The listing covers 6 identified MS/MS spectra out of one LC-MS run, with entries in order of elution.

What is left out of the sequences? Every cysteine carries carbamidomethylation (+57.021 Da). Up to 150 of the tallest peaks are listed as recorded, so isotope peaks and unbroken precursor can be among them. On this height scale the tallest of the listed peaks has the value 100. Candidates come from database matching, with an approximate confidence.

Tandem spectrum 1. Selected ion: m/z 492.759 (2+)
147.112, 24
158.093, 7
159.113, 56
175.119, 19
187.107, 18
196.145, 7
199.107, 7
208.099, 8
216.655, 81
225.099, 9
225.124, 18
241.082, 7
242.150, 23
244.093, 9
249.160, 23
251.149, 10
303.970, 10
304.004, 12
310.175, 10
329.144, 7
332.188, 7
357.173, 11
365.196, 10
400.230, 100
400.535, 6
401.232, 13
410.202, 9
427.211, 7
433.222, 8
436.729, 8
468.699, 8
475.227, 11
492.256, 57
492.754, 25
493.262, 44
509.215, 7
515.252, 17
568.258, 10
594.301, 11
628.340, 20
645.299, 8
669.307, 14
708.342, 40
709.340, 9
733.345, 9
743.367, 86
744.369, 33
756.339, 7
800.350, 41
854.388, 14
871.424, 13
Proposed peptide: LQDIDPQR
Assignment confidence: 99%
Chemical formula: C41H69N13O15 | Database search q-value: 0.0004 | Neutral mass: 983.503 Da | Order not shown by the fragments: P6-Q7
Fragment matches:
158.093	y1-NH3
175.119	y1
225.124	b2-NH3
242.150	b2
244.093	int(QD)
357.173	b3
400.230	y3
401.232	y3 13C
427.211	y7-H2O++
492.754	p++
515.252	y4
568.258	b5-NH3
628.340	y5
743.367	y6
744.369	y6 13C
854.388	y7-NH3
871.424	y7

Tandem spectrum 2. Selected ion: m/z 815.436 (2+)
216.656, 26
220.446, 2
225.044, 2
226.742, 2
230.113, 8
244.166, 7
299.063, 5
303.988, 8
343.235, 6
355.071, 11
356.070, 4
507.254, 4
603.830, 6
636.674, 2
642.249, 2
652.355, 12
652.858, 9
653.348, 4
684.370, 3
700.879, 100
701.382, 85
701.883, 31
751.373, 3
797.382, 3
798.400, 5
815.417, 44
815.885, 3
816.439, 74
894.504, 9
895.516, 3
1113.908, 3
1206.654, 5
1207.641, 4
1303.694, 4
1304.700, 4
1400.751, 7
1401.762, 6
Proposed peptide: TQPPPSQPLPQSQPK
Assignment confidence: 90%
Chemical formula: C72H116N20O23 | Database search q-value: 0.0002 | Neutral mass: 1628.857 Da | Order not shown by the fragments: T1-Q2, P5-Q7, P8-L9, P10-Q13, P14-K15
Fragment matches:
230.113	b2
244.166	y2
507.254	int(PPPSQ)
603.830	y11++
652.355	y12++
652.858	y12++ 13C
684.370	y6
700.879	y13++
701.382	y13++ 13C
701.883	y13++ 13C2
894.504	y8
1206.654	y11
1303.694	y12
1304.700	y12 13C
1400.751	y13
1401.762	y13 13C

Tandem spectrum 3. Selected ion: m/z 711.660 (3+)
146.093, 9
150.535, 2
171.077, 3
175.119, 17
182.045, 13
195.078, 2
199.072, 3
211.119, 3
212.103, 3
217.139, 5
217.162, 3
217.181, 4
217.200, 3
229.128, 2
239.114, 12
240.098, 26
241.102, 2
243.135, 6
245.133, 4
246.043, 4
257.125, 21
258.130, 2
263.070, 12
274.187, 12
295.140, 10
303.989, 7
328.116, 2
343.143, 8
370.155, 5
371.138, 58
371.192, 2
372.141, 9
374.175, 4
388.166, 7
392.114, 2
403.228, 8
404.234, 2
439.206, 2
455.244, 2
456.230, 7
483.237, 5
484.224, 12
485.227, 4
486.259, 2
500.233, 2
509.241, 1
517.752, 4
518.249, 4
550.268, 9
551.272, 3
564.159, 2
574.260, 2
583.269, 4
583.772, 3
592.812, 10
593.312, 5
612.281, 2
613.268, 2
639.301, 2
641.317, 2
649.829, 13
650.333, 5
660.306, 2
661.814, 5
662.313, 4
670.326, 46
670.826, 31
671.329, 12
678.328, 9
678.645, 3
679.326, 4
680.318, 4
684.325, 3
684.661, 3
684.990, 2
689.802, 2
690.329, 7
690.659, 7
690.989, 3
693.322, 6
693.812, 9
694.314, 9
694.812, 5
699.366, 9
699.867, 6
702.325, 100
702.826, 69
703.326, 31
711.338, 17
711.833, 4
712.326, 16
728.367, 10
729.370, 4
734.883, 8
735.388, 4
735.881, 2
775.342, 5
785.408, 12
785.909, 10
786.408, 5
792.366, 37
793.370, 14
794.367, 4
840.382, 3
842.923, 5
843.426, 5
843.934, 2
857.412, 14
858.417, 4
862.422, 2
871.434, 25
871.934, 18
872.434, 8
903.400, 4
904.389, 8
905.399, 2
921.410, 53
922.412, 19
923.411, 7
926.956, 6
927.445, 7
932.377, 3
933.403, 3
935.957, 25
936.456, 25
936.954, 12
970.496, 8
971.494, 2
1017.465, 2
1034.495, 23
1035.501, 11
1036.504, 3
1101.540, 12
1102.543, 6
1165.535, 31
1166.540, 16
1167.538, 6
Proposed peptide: DM(ox)EGDTAVNPGRDGATNQIR
Assignment confidence: 90%
Chemical formula: C83H137N29O35S | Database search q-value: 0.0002 | Neutral mass: 2131.958 Da | Order not shown by the fragments: D1-M2, P10-I19
Fragment matches:
175.119	y1
199.072	b2-CH4SO
263.070	b2
328.116	b3-CH4SO
392.114	b3
564.159	b5
592.812	y11++
593.312	y11++ 13C
641.317	y12-NH3++
649.829	y12++
650.333	y12++ 13C
690.329	p-CH4SO+++
690.659	p-CH4SO+++ 13C
690.989	p-CH4SO+++ 13C2
699.366	y13++
699.867	y13++ 13C
734.883	y14++
735.388	y14++ 13C
785.408	y15++
785.909	y15++ 13C
786.408	y15++ 13C2
842.923	y16++
843.426	y16++ 13C
843.934	y16++ 13C2
857.412	y8-NH3
858.417	y8-NH3 13C
862.422	y17-H2O++
871.434	y17++
871.934	y17++ 13C
872.434	y17++ 13C2
926.956	y18-H2O++
927.445	y18-NH3++
935.957	y18++
936.456	y18++ 13C
936.954	y18++ 13C2

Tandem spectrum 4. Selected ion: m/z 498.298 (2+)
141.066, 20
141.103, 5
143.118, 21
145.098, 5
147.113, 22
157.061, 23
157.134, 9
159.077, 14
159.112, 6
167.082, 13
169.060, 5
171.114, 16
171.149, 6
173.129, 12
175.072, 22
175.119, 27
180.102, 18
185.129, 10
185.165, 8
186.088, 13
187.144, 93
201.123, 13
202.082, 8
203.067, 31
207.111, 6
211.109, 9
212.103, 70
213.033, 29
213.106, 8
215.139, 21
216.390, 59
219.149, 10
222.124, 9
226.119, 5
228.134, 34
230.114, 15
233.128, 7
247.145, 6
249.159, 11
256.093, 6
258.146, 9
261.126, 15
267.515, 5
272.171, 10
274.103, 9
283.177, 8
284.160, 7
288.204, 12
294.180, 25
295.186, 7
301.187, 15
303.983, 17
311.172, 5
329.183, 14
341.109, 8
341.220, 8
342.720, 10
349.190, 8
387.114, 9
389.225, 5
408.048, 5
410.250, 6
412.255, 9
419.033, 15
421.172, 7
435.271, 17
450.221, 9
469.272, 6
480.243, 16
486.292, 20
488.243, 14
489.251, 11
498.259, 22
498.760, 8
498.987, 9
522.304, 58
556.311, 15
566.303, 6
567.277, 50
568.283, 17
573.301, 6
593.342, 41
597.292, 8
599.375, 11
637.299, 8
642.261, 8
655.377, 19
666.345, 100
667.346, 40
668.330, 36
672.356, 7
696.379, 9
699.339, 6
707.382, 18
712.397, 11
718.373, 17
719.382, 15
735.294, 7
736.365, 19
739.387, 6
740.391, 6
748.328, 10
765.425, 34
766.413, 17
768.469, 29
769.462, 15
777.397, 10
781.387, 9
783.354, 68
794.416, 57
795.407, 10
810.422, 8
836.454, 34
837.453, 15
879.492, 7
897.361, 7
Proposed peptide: VQLVSGPPAK
Assignment confidence: 90%
Chemical formula: C45H78N12O13 | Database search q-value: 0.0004 | Neutral mass: 994.581 Da | Order not shown by the fragments: V1-Q2, P7-A9
Fragment matches:
147.113	y1
201.123	y2-NH3
211.109	b2-NH3
228.134	b2
341.220	b3
412.255	y4
469.272	y5
556.311	y6
655.377	y7
768.469	y8
879.492	y9-NH3
Further peaks fit a co-eluting peptide: GTAVVSGEFK, 2+, precursor 497.76. Ions: b2 159.077, b3 230.114, y2 294.180, b4 329.183, y4 480.243, y5 567.277, y6 666.345, y8 836.454

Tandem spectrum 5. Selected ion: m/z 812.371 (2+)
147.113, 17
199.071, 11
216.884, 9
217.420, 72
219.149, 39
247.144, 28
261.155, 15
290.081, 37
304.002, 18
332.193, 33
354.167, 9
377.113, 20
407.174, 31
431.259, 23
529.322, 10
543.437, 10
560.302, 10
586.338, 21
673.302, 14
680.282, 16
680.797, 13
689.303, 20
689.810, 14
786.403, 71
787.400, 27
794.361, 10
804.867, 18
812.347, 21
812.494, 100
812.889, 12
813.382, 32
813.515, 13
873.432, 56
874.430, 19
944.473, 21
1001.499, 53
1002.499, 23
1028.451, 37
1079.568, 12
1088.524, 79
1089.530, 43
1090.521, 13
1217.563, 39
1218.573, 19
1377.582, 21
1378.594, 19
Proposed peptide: VFCESGASPEEVANK
Assignment confidence: 99%
Chemical formula: C68H106N18O26S | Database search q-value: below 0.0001 | Neutral mass: 1622.727 Da | Order not shown by the fragments: V1-F2, P9-E10
Fragment matches:
147.113	y1
219.149	a2
247.144	b2
261.155	y2
290.081	int(CE)
332.193	y3
377.113	int(CES)
407.174	b3
431.259	y4
560.302	y5
680.282	b6
680.797	y13-NH3++
689.303	y13++
689.810	y13++ 13C
786.403	y7
787.400	y7 13C
873.432	y8
874.430	y8 13C
944.473	y9
1001.499	y10
1002.499	y10 13C
1088.524	y11
1089.530	y11 13C
1217.563	y12
1218.573	y12 13C
1377.582	y13
1378.594	y13 13C

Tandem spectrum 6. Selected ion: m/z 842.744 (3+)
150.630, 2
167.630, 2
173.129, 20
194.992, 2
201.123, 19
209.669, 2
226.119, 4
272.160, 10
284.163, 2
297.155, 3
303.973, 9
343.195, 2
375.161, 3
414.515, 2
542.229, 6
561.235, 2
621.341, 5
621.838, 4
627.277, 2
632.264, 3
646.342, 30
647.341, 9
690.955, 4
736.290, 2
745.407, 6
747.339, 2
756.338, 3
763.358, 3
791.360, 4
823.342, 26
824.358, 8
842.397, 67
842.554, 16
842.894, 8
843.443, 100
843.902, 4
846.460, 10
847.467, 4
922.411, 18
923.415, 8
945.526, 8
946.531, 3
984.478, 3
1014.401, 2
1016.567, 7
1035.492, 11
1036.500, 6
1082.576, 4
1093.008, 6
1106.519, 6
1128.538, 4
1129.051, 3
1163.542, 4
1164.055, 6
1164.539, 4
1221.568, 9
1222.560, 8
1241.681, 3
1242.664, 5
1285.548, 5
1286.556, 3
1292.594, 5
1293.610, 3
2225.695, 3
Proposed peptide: SLAADTNMQHTDPQAVTVPATETK
Assignment confidence: 90%
Chemical formula: C105H172N30O40S | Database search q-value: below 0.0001 | Neutral mass: 2525.210 Da | Order not shown by the fragments: S1-L2, D5-T6, N7-D12, P13-Q14, P19-K24
Fragment matches:
173.129	a2
201.123	b2
226.119	int(PQ)
272.160	b3
297.155	int(PQA)
343.195	b4
621.341	y12++
621.838	y12++ 13C
646.342	y6
647.341	y6 13C
745.407	y7
791.360	b15++
846.460	y8
847.467	y8 13C
945.526	y9
946.531	y9 13C
984.478	y18++
1016.567	y10
1163.542	y22++
1241.681	y12
1285.548	b12
1286.556	b12 13C

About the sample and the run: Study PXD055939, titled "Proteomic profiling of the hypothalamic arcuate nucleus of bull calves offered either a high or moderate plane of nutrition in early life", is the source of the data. Sample organism: Bos taurus. The sample: material: hypothalamic arcuate nucleus. The proteins underwent trypsin digestion. Instrument used: Q Exactive HF. Fragmentation used: HCD.